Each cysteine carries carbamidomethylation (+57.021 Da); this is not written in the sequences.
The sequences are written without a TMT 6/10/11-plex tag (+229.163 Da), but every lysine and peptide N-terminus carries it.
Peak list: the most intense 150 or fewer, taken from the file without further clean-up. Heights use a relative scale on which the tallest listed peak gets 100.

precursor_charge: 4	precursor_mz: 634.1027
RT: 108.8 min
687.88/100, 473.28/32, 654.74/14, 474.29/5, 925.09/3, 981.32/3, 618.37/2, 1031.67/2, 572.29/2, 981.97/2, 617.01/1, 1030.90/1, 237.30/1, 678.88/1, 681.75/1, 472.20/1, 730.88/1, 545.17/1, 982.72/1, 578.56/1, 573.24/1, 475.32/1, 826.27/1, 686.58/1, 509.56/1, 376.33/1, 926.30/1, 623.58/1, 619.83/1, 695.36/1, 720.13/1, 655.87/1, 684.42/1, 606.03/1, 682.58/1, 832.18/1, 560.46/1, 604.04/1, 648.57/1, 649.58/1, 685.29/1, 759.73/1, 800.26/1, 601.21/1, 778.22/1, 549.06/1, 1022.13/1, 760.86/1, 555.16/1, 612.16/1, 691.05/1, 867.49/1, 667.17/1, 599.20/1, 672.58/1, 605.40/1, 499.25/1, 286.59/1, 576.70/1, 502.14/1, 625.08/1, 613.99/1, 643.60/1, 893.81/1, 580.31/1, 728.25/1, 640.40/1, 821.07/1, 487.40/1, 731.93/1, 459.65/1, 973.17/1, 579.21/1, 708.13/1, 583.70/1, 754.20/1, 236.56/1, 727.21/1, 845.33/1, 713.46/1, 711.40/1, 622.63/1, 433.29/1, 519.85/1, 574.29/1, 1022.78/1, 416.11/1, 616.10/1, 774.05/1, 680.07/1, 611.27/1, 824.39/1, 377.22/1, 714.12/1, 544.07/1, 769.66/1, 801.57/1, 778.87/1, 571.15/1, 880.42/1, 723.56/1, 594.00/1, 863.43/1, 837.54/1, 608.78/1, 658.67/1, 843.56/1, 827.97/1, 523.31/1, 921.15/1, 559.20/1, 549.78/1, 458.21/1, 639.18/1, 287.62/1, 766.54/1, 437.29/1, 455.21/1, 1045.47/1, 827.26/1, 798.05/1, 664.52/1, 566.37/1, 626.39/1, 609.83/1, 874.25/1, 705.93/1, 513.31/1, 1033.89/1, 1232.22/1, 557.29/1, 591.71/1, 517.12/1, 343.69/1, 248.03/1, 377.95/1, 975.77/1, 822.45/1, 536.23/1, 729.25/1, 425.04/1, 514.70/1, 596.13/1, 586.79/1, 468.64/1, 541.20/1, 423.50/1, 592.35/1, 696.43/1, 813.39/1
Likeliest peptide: FHYLQVAFPGASDADLVPK
How sure: about even, 60%
Lower-ranked matches: anything else - about even, 40%
Explained peaks: 473.28 -> y2, 618.37 -> b8^2, 925.09 -> b15^2, 981.32 -> b16^2, 654.74 -> b16^3, 687.88 -> b17^3, 474.29 -> y2 M+1

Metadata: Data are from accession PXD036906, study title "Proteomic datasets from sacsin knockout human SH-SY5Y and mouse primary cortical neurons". Taxonomy: Mus musculus. The proteins were cleaved with trypsin. The method of fragmentation was CID. MS2 resolution: low (0.5 m/z tolerance).